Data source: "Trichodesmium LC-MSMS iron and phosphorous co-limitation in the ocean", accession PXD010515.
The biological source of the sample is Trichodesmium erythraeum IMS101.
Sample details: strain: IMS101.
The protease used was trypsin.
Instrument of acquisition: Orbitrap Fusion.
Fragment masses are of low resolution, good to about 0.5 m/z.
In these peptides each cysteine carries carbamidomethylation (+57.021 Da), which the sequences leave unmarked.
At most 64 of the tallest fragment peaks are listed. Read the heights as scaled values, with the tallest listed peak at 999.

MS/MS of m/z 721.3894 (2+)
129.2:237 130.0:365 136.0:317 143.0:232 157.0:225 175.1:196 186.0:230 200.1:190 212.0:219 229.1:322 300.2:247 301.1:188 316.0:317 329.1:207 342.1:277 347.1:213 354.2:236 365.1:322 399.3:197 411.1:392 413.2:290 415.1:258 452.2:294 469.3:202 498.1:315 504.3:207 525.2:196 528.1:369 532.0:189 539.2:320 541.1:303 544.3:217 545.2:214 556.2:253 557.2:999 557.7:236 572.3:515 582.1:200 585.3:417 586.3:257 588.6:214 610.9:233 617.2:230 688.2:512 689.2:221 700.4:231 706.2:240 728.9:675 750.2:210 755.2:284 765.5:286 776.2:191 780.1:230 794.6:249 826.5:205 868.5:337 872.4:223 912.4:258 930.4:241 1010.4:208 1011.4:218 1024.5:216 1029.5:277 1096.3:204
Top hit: ADLLVELMPNAQK
Confidence in the match: very high
Mods: none; Elemental formula: C63H108N16O20S; Explained intensity: 24%; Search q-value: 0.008; From protein: Abhydrolase domain containing 14A-like (Tery_0781, Q117X2); Location: 162-174; Protein's organism: Trichodesmium erythraeum
Annotation: y5 (557.2) | y10^2 (572.3) | y6 (688.2) | y5-H2O (539.2) | b4 (413.2) | y9 (1029.5) | y8-H2O (912.4) | b3 (300.2) | y8 (930.4) | y6 M+1 (689.2) | y3-NH3 (329.1) | b10 (1096.3)